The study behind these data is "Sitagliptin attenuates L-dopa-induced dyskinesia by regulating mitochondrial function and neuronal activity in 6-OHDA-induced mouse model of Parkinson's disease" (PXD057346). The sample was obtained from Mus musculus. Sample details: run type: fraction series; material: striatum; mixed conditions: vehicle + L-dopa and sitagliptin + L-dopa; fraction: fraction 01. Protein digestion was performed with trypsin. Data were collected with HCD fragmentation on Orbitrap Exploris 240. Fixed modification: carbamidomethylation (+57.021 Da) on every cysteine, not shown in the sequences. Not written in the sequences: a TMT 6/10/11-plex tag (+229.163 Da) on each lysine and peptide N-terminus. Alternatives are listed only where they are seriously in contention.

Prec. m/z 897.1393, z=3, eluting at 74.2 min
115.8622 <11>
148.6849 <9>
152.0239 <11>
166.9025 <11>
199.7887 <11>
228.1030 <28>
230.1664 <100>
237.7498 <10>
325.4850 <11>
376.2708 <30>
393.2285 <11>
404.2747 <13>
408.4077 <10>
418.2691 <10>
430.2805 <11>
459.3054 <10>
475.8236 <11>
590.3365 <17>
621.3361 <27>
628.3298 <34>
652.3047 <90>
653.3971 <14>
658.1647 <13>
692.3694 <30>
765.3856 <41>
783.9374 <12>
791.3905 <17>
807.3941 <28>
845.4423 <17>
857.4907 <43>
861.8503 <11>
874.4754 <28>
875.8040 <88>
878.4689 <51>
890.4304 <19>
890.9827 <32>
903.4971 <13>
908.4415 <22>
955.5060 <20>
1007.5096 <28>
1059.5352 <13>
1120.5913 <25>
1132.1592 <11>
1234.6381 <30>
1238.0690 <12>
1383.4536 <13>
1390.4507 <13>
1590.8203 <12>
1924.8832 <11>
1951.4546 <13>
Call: YGSDIIPFSKVDEEQM[Oxidation]K, 99%
Calculated mass: 2688.4289 Da; Precursor mass error: -12.2 ppm; Cleavages seen: 9 of 16; Protein: X-ray repair cross-complementing protein 5 (Xrcc5, P27641); Location: 316-332; Measured neutral mass: 2688.396 Da
Ion assignments: 376.2708 is y1+ +K | 1120.5913 is y15++ | 393.2285 is b1+ +Y | 652.3047 is b4+ +GSD | 765.3856 is b5+ +I | 878.4689 is b6+ +I | 783.9374 is b10++ | 890.9827 is b12++ +VD | 955.5060 is b13++ +E | 459.3054 is y2-CH4SO+ | 845.4423 is y5-CH4SO+ | 1059.5352 is y7-CH4SO+ | 875.8040 is precursor-CH4SO+++ | 903.4971 is int PFSKVD | 230.1664 is intact tag